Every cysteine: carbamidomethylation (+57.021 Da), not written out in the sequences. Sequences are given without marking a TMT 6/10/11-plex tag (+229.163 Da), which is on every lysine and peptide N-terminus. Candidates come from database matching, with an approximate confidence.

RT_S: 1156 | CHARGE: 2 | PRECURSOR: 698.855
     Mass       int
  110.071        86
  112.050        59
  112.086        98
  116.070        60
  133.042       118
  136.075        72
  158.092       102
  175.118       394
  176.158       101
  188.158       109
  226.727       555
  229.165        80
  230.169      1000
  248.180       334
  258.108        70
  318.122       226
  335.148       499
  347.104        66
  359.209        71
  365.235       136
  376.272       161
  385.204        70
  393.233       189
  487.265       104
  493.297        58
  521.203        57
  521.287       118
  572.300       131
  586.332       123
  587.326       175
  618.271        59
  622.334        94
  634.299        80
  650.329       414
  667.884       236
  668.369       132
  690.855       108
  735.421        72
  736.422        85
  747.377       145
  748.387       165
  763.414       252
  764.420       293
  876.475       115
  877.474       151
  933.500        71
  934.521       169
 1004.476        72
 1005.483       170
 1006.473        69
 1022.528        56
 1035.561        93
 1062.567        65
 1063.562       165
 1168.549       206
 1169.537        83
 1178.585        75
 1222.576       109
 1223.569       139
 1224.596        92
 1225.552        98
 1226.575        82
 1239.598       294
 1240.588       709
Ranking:
1. YQEILGECR (firm, 99%)
Molecular formula: C57[13C]4H98N15[15N]O19S
Monoisotopic mass: 1395.7019 Da
Cleavages seen: 8 of 8
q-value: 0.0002
Matched peaks: 112.09 (imm. R-NH3); 133.04 (imm. C(cam)); 136.08 (imm. Y); 158.09 (y1-NH3+); 175.12 (y1+); 230.17 (cleaved tag); 318.12 (y2-NH3+); 335.15 (y2+); 347.10 (int(GEC)); 365.24 (a1+); 393.23 (b1+); 493.30 (a2+); 521.20 (y4+); 521.29 (b2+); 622.33 (a3+); 634.30 (y5+); 650.33 (b3+); 735.42 (a4+); 747.38 (y6+); 763.41 (b4+); 876.48 (b5+); 933.50 (b6+); 1004.48 (y8+); 1062.57 (b7+); 1222.58 (b8+); 1223.57 (b8+ iso1)

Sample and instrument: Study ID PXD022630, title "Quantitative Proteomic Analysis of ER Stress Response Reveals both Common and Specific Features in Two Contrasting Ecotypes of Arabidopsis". Sample source (organism): Arabidopsis thaliana. Conditions of this sample: material: whole seedlings. Digestion was done with trypsin. The mass spectrometer used was Q Exactive, with HCD as the fragmentation method.